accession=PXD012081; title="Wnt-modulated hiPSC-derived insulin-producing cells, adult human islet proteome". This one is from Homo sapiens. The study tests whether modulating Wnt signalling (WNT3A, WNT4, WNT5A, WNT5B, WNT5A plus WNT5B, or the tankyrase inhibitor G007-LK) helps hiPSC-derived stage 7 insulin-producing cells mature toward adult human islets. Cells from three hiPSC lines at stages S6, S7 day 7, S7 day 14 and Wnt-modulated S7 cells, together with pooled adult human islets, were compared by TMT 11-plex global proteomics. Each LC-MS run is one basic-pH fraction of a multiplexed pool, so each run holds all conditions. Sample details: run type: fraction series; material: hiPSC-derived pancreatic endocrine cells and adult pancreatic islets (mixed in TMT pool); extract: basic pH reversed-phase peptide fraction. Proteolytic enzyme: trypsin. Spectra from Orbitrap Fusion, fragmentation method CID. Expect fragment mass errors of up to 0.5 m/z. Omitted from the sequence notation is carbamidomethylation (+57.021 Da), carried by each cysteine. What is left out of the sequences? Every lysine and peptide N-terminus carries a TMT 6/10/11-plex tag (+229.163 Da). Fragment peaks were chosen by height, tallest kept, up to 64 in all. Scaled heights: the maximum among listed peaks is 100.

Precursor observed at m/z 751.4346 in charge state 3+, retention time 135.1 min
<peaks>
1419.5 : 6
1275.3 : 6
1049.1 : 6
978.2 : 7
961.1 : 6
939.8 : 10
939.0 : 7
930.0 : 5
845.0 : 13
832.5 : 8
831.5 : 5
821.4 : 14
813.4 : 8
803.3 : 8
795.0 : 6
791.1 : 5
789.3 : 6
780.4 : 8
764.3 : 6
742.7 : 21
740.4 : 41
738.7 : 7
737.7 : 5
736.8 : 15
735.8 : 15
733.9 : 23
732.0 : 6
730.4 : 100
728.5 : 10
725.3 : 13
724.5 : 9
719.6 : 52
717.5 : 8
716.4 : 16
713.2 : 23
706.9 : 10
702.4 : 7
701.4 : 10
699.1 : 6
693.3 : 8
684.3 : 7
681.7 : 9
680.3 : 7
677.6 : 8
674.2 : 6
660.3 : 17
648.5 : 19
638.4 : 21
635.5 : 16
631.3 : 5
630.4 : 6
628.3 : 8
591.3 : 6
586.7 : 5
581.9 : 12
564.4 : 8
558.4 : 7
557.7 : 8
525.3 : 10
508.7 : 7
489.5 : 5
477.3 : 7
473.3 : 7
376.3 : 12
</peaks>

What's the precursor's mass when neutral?
Applying (m/z − 1.00728) × 3 yields 2251.282 Da.

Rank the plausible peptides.
KEWLVGM[+15.9949]LGAESTK
Confidence in the match: 0.99

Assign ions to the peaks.
y1: 376.3
y2: 477.3
y3: 564.4
b7++: 660.3
y4: 693.3
b2 or b8++: 716.4
b9-H2O++: 735.8
y5: 764.3
b10++: 780.4
y6-H2O: 803.3
y6: 821.4
b11++: 845.0
b13-H2O++: 930.0
b13++: 939.0

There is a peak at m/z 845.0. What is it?
The ion b11++ accounts for m/z 845.0: the first 11 residues (KEWLVGMLGAE), charge 2+.